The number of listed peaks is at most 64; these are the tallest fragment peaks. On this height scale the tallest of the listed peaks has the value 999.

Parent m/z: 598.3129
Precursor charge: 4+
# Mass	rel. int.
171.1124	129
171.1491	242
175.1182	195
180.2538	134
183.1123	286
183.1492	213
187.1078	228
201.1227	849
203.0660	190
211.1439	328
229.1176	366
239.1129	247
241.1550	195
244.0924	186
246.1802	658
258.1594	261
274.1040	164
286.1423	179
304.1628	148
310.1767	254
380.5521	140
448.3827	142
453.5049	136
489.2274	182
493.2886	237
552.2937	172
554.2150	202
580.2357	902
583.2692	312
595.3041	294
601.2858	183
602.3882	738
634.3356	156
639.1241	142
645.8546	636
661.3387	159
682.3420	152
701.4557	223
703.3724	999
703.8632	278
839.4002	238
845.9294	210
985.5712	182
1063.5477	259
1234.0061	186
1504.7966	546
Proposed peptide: EVVADSVWVDVKDSC(+57.02)VGSLVVK
Reliability: fairly high, 90%
Modifications: carbamidomethylation on C15; Monoisotopic mass: 2389.2199 Da; Precursor mass error: +1.1 ppm; Intensity explained: 53%; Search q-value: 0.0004; Protein: Complement C3 (C3, P01024); Protein's organism: Homo sapiens; Measured neutral mass: 2389.222 Da; Residues the ladder does not order: E1-V2, V3-S6, V11-K12, D13-C15, G17-V20, V21-K22
Peak assignments: internal VA (171.1124); internal SV (187.1078); a(2) (201.1227); internal DS (203.0660); b(2) (229.1176); y(2) (246.1802); internal ADS (274.1040); b(3)-H2O (310.1767); b(6)-H2O (583.2692); b(6) (601.2858); y(6) (602.3882); y(12)++ (645.8546); b(7)-H2O (682.3420); y(7) (701.4557); y(13)++ (703.3724); y(15)++ (845.9294); y(10) (1063.5477); y(14) (1504.7966)

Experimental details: The biological material was derived from Homo sapiens. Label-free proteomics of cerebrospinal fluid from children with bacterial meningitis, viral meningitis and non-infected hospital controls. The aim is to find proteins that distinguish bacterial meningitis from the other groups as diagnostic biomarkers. Experimental condition: material: cerebrospinal fluid. Digestion of the proteins employed trypsin. The instrument was Q Exactive. The software merged each recognised isotope cluster into one peak at charge 1.